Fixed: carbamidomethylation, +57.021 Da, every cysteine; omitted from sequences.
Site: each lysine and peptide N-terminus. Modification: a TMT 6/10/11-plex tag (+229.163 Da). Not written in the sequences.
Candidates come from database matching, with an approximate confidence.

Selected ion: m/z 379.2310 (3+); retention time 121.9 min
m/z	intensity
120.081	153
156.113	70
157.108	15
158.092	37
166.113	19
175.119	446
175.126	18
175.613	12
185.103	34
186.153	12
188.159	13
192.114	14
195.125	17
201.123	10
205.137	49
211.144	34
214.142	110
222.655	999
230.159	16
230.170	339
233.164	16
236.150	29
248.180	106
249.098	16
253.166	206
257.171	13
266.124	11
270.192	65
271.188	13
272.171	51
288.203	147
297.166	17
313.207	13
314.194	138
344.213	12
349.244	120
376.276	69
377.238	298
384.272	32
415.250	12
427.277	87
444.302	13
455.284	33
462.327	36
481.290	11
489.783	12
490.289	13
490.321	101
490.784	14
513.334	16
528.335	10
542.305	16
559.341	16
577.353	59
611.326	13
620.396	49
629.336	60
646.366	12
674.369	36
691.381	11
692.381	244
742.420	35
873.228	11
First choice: FLSDLRR (99%)
Molecular formula: C48[13C]4H87N14[15N]O13
Matched intensity: 74%
Bonds covered: 6 of 6
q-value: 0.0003
Observed mass: 1134.671 Da
Peak identities: 120.08: Imm-F, 157.11: y1-H2O, 158.09: y1-NH3, 166.11: y2++, 175.12: y1, 201.12: int(LS), 214.14: y3-NH3++, 222.66: y3++, 230.17: whole tag, 270.19: int(LR), 313.21: y2-H2O, 314.19: y2-NH3, 349.24: a1, 377.24: b1, 427.28: y3-NH3, 444.30: y3, 462.33: a2, 481.29: b6++, 490.32: b2, 542.31: y4-NH3, 577.35: b3, 629.34: y5-NH3, 646.37: y5, 674.37: b4-H2O, 692.38: b4, 742.42: y6-NH3

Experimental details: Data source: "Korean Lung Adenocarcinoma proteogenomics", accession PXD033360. organism=Homo sapiens. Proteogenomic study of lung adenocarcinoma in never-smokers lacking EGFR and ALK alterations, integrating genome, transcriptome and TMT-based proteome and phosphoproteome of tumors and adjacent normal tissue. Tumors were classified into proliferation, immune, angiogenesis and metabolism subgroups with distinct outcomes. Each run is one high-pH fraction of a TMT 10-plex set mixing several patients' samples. Sample details: material: lung tissue; clinical group: never-smoker lung adenocarcinoma without EGFR or ALK alteration; extract: tryptic peptides, high-pH reversed-phase fraction, global proteome; fraction: 19. Protein cleavage by trypsin. Run on Q Exactive, fragmented with HCD.